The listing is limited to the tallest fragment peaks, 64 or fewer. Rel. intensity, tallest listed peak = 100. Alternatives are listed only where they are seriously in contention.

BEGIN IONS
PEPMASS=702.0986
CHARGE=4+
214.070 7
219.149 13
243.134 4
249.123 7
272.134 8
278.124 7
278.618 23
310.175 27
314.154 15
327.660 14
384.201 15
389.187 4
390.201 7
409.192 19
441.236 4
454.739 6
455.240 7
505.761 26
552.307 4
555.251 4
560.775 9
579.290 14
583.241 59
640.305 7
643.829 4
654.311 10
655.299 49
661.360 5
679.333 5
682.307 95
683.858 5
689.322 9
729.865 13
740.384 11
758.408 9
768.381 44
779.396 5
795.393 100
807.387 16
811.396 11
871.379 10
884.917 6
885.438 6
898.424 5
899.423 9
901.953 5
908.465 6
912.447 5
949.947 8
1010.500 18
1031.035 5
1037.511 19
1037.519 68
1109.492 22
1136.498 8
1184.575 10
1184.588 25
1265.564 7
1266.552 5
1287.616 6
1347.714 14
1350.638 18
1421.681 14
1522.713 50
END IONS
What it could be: none found

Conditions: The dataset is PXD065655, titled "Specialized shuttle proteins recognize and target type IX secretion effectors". Taxon: Flavobacterium johnsoniae. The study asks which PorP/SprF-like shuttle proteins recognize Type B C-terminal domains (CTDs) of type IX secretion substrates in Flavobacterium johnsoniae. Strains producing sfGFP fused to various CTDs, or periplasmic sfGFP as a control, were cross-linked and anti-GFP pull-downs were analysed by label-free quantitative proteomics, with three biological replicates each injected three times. Sample conditions: strain: CJ1827 (streptomycin-resistant derivative of ATCC 17061); material: cell lysate; medium: Casitone Yeast Extract (CYE); extract: anti-GFP co-immunoprecipitation after DSSO cross-linking. The proteins had been digested by trypsin. Run on Q Exactive Plus. These are deconvoluted peaks, so an ion of higher charge, the precursor included, can appear at its 1+ m/z.